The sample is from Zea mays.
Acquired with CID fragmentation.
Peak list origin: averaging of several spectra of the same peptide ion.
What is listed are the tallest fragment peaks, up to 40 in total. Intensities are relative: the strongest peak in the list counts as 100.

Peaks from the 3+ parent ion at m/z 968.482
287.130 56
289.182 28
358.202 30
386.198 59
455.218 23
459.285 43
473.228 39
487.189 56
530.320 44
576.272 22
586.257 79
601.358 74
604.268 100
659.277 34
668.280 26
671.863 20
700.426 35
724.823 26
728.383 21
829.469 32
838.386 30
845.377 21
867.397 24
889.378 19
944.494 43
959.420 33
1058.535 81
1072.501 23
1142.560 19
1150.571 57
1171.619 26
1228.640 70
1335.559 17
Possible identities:
#1 SGAAVSMPGMMDTVLNLGLNDEVAAGLAAK (firm)
Formula: C122H207N33O42S3
Theoretical neutral mass: 2902.4239 Da
Protein's organism: Zea mays
Stretches of unproven order: S1-A4, P8-M10, M11-V14, N16-L17, G26-L27, A28-K30
Peak labels: {"y3+": 289.182, "y5+": 459.285, "y6+": 530.320, "y7+": 601.358, "y8+": 700.426, "y9+": 829.469, "y10+": 944.494, "y11+": 1058.535, "y12+": 1171.619, "y13+": 1228.640, "y15++": 728.383, "y23++": 1150.571, "b4+": 287.130, "b5+": 386.198, "b6+": 473.228, "b7+": 604.268, "b10+": 889.378, "b14+": 1335.559, "b6-H2O+": 455.218, "b7-H2O+": 586.257, "a5+": 358.202, "a7+": 576.272}